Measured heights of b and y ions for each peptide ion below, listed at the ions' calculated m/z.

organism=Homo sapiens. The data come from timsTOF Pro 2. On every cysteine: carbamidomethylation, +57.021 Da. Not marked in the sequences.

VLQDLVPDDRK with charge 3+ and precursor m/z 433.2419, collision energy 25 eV
303.214 <473> y2
315.664 <673> y5 2+
341.218 <430> b3
418.241 <842> y3
456.245 <400> b4
533.268 <543> y4
543.283 <126> y9 2+
569.329 <365> b5
599.825 <578> y10 2+
630.321 <999> y5
729.389 <530> y6
842.473 <165> y7
957.500 <243> y8

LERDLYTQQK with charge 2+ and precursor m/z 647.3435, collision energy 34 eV
275.171 <959> y2
403.230 <886> y3
504.278 <999> y4
514.262 <806> b4
627.346 <419> b5
780.425 <749> y6
790.409 <612> b6
891.457 <806> b7
1019.516 <669> b8
1147.574 <749> b9
1180.596 <403> y9

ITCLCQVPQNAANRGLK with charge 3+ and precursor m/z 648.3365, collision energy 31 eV
534.799 <451> y10 2+
587.362 <457> y5
648.363 <741> y12 2+
728.378 <698> y13 2+
729.437 <483> y7
776.343 <435> b6
784.920 <795> y14 2+
843.480 <118> y8
864.935 <999> y15 2+
915.459 <483> y16 2+
1068.591 <188> y10
1356.640 <48> b12

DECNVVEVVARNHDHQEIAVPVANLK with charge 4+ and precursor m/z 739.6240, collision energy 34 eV
245.077 <191> b2
321.203 <527> y6 2+
374.240 <310> y3
405.107 <310> b3
445.277 <181> y4
519.150 <284> b4
544.345 <402> y5
591.348 <448> y11 2+
618.219 <284> b5
641.398 <999> y6
659.878 <218> y12 2+
717.287 <317> b6
740.466 <33> y7
761.857 <465> b13 2+
785.920 <218> y14 2+
811.504 <99> y8
819.370 <310> b14 2+
887.900 <214> b15 2+
924.588 <204> y9
1006.045 <326> y18 2+
1016.451 <326> b17 2+
1053.630 <152> y10
1055.579 <277> y19 2+
1108.511 <409> b19 2+
1120.101 <119> y20 2+
1158.045 <392> b20 2+
1181.689 <46> y11

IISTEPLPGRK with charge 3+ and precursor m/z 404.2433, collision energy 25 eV
314.207 <642> b3
360.235 <304> y3
457.288 <999> y4
492.777 <824> y9 2+
570.372 <450> y5
667.425 <888> y6
796.468 <444> y7
897.515 <508> y8
984.547 <461> y9

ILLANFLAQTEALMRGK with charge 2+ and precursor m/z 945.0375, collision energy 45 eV
227.175 <285> b2
340.259 <541> b3
360.235 <448> y3
411.297 <458> b4
491.276 <411> y4
525.340 <506> b5
604.360 <784> y5
672.408 <694> b6
675.397 <451> y6
785.492 <402> b7
804.440 <164> y7
856.529 <285> b8
905.487 <508> y8
984.588 <260> b9
1033.546 <644> y9
1085.635 <179> b10
1104.583 <999> y10
1214.678 <169> b11
1217.667 <779> y11
1285.715 <131> b12
1364.735 <260> y12
1398.799 <99> b13
1478.778 <223> y13
1549.816 <213> y14
1662.900 <34> y15

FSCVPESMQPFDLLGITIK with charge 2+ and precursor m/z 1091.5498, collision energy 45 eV
395.138 <643> b3
494.207 <781> b4
531.350 <119> y5
644.434 <663> y6
807.334 <979> b7
872.545 <583> y8
938.375 <603> b8
1066.433 <999> b9
1116.666 <455> y10
1244.725 <583> y11
1462.797 <534> y13
1688.893 <574> y15

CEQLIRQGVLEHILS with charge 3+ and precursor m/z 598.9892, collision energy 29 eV
290.081 <823> b2
332.218 <526> y3
400.708 <634> b6 2+
418.139 <507> b3
469.277 <448> y4
493.248 <765> b8 2+
531.223 <370> b4
542.782 <487> b9 2+
576.330 <614> y10 2+
598.320 <648> y5
599.324 <999> b10 2+
632.872 <575> y11 2+
663.845 <512> b11 2+
689.414 <551> y12 2+
711.404 <307> y6
732.375 <755> b12 2+
753.444 <639> y13 2+
788.917 <653> b13 2+
800.408 <492> b6
867.493 <404> y8
995.552 <292> y9
1084.557 <283> b9
1197.641 <429> b10

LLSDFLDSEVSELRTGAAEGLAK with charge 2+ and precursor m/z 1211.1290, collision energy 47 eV
331.234 <831> y3
388.255 <999> y4
689.387 <575> b6
804.414 <690> b7
817.441 <327> y9
1086.627 <203> y11
1215.669 <97> y12
1401.770 <504> y14

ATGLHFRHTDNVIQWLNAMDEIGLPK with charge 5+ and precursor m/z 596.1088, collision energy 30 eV
244.166 <408> y2
343.198 <294> b4
357.250 <290> y3
414.271 <375> y4
527.355 <603> y5
625.805 <489> b11 2+
656.398 <534> y6
675.339 <640> b12 2+
731.881 <864> b13 2+
757.887 <232> y13 2+
771.425 <999> y7
783.426 <130> b7
795.910 <461> b14 2+
888.950 <498> b15 2+
902.465 <538> y8
945.492 <310> b16 2+
973.502 <212> y9
1002.514 <224> b17 2+
1021.533 <253> b9
1038.032 <530> b18 2+
1087.545 <383> y10
1103.552 <163> b19 2+
1200.629 <265> y11
1250.603 <269> b11
1462.755 <212> b13

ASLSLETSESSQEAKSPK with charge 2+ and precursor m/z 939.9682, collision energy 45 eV
244.166 <444> y2
331.198 <712> y3
472.277 <647> b5
530.330 <638> y5
601.319 <759> b6
961.495 <342> y9
1090.537 <777> y10
1177.570 <999> y11
1278.617 <426> y12
1349.607 <398> b13
1420.644 <287> b14

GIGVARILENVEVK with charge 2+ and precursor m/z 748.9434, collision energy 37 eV
228.134 <925> b3
327.203 <439> b4
375.224 <567> y3
554.341 <999> b6
588.335 <574> y5
667.425 <209> b7
780.509 <358> b8
909.552 <162> b9
943.546 <709> y8
1023.595 <526> b10
1122.663 <567> b11
1251.706 <763> b12
1350.774 <797> b13

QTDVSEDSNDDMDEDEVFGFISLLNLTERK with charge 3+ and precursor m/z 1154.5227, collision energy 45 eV
230.114 <353> b2
444.209 <546> b4
531.241 <441> b5
660.284 <405> b6
667.396 <546> y11 2+
695.906 <999> y12 2+
760.431 <235> y6
769.440 <464> y13 2+
775.310 <458> b7
818.975 <770> y14 2+
976.385 <141> b9
1063.044 <735> y18 2+
1073.631 <376> y9
1091.412 <253> b10
1128.564 <300> y19 2+
1186.715 <306> y10
1243.591 <676> y21 2+
1344.129 <347> y23 2+
1401.642 <876> y24 2+
1509.680 <188> y26 2+
1616.727 <376> y28 2+

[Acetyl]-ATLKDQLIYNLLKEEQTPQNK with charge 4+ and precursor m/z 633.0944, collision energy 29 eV
328.187 <464> b3
389.214 <258> y3
463.271 <403> b8 2+
486.267 <999> y4
571.309 <525> b5
587.315 <263> y5
601.824 <596> b10 2+
607.822 <488> y10 2+
658.366 <661> b11 2+
664.364 <441> y11 2+
699.367 <520> b6
715.373 <352> y6
721.386 <492> y12 2+
802.918 <807> y13 2+
812.451 <502> b7
844.416 <169> y7
859.460 <572> y14 2+
925.535 <286> b8
973.458 <610> y8
1101.553 <319> y9
1315.726 <375> b11